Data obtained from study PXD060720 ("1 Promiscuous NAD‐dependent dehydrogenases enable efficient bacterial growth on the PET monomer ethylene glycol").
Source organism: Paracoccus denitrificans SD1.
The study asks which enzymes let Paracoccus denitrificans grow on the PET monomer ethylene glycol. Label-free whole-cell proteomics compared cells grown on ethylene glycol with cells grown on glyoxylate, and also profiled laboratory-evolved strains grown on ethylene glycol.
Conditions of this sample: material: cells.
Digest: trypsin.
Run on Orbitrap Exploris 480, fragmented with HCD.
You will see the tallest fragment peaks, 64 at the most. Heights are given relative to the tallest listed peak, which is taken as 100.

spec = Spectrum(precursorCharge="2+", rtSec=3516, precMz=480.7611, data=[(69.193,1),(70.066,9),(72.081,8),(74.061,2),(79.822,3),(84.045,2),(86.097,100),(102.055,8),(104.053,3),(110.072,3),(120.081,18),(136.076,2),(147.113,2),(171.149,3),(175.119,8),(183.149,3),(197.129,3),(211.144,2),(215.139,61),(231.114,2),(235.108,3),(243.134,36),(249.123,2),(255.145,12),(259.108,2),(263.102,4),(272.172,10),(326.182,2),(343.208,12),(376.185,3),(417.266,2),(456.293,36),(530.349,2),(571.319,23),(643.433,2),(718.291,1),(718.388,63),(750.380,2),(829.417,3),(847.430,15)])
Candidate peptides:
1) LEFDLAPR	0.99
Chemical formula: C44H69N11O13 | Monoisotopic mass: 959.5076 Da | Precursor mass error: +0.0 ppm | Share of listed intensity explained: 90% | Bonds covered: 7 of 7 | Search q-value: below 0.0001 | Taxon: Paracoccus denitrificans | Measured neutral mass: 959.508 Da | Order taken from the database: none
Ions assigned: {"70.066": "imm. P", "84.045": "imm. E-H2O", "86.097": "imm. L/I", "102.055": "imm. E", "120.081": "imm. F", "175.119": "y1", "215.139": "a2", "235.108": "FD-CO internal", "243.134": "b2", "255.145": "y2-NH3", "263.102": "FD internal", "272.172": "y2", "326.182": "y3-NH3", "343.208": "y3", "376.185": "FDL internal", "456.293": "y4", "571.319": "y5", "718.388": "y6", "829.417": "y7-H2O", "847.430": "y7"}